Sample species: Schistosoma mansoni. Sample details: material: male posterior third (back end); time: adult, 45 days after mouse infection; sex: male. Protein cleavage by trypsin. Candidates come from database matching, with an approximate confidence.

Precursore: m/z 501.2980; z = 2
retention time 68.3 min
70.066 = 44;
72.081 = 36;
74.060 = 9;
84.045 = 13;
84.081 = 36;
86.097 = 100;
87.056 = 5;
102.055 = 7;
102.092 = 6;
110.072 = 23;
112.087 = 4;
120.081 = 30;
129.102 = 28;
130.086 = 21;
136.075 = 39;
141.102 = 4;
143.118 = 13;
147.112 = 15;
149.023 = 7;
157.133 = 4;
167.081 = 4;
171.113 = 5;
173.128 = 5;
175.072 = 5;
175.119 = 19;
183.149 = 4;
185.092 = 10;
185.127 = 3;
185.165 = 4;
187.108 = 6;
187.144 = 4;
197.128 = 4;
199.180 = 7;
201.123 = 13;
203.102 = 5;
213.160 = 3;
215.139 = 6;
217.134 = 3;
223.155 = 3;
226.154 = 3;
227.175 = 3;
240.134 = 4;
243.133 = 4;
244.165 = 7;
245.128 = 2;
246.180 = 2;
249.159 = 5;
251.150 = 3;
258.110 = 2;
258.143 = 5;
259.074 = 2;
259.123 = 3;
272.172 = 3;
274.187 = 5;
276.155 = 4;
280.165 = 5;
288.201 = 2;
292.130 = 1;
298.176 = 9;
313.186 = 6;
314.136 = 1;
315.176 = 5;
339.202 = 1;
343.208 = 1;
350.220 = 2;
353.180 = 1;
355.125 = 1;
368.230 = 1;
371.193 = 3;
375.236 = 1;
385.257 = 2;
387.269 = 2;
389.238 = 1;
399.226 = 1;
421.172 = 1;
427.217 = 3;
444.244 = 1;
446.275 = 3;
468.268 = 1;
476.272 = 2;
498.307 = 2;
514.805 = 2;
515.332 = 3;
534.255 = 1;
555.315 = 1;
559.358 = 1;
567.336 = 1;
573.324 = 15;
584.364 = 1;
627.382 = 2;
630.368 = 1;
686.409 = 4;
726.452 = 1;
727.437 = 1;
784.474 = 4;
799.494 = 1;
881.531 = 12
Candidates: {"TTILPSIEK": "99%"}
PTMs: none | Formula: C45H80N10O15 | Monoisotopic mass: 1000.5805 Da | Error: +1.0 ppm | Explained intensity: 46% | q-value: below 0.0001
Fragment matches: y1+ at 147.11; y2+ at 276.16; y3+ at 389.24; y4+ at 476.27; y5+ at 573.32; y6+ at 686.41; y7+ at 799.49; b2+ at 203.10; y1-H2O+ at 129.10; y1-NH3+ at 130.09; y2-H2O+ at 258.14; y5-H2O+ at 555.32; b2-H2O+ at 185.09; b3-H2O+ at 298.18; a1+ at 74.06; int(PSIE) at 427.22; imm P at 70.07; imm E-H2O at 84.05; imm K-NH3 at 84.08; imm L/I at 86.10; imm E at 102.06